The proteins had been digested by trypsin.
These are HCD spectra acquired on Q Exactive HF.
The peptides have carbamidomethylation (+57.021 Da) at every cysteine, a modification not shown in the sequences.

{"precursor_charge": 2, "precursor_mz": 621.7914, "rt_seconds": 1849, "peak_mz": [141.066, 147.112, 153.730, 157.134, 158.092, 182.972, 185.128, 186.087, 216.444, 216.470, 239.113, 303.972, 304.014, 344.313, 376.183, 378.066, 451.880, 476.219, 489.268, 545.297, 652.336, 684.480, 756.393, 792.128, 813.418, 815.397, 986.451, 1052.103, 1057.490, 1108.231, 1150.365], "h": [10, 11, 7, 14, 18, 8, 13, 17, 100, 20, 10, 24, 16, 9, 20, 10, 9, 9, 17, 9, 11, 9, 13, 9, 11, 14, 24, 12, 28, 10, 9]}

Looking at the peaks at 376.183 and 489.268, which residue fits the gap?
The interval measures 113.085 and matches leucine or isoleucine (L/I), residue mass 113.084.

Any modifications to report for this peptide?
The answer is no.

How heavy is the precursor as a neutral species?
1241.568 Da; that is (m/z − 1.00728) times 2.

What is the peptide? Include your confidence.
NAAGNYYINDK
Estimated confidence: 99%

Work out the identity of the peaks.
y1 147.112 | a2 158.092 | b2 186.087 | b3-H2O 239.113 | y3 376.183 | y4 489.268 | y5 652.336 | y6 815.397 | y8 986.451 | y9 1057.490

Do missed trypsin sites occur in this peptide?
None.

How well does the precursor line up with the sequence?
With a calculated m/z of 621.7911, the error comes to +0.5 ppm.

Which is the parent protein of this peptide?
Delta-1-pyrroline-5-carboxylate dehydrogenase, mitochondrial (aldh4a1, Q7SY23), residues 492 to 502.